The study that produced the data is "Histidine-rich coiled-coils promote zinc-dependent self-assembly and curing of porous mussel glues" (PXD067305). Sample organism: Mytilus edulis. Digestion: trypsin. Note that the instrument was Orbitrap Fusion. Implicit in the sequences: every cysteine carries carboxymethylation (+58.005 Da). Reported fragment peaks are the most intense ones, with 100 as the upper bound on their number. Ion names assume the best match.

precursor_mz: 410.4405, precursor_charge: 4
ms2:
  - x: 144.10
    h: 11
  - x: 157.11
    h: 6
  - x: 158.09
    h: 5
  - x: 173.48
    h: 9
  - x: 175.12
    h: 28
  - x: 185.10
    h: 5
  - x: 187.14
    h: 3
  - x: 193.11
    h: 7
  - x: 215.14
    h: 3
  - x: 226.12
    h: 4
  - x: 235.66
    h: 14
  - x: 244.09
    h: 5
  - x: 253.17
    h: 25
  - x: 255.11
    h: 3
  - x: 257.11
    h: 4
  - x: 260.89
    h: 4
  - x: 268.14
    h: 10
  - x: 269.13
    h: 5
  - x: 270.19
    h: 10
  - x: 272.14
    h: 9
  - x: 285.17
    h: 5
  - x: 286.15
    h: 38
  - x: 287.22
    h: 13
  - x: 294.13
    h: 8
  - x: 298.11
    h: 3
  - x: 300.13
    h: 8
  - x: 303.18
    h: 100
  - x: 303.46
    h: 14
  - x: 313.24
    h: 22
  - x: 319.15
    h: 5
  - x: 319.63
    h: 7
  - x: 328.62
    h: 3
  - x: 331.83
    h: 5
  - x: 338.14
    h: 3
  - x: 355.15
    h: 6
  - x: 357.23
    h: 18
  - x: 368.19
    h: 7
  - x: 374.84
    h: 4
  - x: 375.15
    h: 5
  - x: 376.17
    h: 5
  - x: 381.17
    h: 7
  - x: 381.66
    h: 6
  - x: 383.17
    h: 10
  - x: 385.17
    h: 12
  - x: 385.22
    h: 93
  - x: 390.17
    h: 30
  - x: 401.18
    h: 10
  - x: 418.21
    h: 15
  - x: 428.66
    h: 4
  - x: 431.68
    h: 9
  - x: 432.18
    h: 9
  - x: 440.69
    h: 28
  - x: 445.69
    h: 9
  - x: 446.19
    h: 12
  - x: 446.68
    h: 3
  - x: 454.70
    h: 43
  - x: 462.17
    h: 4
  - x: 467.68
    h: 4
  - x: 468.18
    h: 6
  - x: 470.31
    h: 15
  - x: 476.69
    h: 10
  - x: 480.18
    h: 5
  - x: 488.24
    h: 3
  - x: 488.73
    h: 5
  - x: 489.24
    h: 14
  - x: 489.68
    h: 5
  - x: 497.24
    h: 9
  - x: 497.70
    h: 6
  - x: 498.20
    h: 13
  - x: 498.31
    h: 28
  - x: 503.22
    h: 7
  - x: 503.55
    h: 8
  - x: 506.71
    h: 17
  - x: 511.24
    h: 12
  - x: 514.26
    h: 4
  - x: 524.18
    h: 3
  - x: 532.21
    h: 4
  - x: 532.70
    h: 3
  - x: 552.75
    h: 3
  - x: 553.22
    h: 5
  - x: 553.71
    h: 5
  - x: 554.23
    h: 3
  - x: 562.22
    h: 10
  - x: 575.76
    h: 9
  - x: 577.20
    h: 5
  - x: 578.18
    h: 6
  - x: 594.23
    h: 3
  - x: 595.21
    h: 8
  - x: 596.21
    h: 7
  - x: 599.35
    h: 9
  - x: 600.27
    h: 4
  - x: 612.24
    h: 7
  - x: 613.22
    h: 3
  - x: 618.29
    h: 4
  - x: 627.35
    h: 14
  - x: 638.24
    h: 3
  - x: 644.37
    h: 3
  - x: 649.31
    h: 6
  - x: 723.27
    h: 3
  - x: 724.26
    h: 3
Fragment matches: y1 = 175.12 | y2 = 303.18 | y3 = 418.21 | y4 = 489.24 | y8^2+ = 506.71 | b2 = 270.19 | b3 = 385.22 | b3^2+ = 193.11 | b4 = 498.31 | b5 = 627.35 | b7^2+ = 454.70 | b8^2+ = 511.24 | b9^2+ = 575.76 | y1-18 = 157.11 | y1-17 = 158.09 | y2-18 = 285.17 | y2-17 = 286.15 | y3-17 = 401.18 | y5-18 = 600.27 | y8-18^2+ = 497.70 | y8-17^2+ = 498.20 | y9-18^2+ = 562.22 | b2-17 = 253.17 | b3-17 = 368.19 | b7-18^2+ = 445.69 | a3 = 357.23 | a4 = 470.31 | a5 = 599.35 | EN internal = 244.09 | RD internal = 272.14 | RDLE internal = 514.26
Assignment: IRDLENELEADQR + a calcium ion in place of two protons (+37.947 Da) (site open) (very likely, 90%)
Protein match: Paramyosin (MEDL_24660, A0A8S3RM96)
Residues: 746-758